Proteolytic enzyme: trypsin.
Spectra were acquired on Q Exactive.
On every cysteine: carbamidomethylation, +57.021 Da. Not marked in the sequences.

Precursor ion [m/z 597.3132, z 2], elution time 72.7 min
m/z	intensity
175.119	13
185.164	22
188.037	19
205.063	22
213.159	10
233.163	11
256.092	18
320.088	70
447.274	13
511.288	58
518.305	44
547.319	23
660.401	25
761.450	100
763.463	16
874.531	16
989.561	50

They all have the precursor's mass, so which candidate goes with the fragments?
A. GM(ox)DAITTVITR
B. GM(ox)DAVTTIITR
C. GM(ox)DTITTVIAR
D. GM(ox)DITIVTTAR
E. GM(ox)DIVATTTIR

D.

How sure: 0.99
Annotated peaks: 175.119: y1, 547.319: y5, 660.401: y6, 761.450: y7, 874.531: y8, 989.561: y9, 205.063: b2, 320.088: b3, 256.092: b3-CH4SO, 185.164: int IV-CO, 213.159: int IV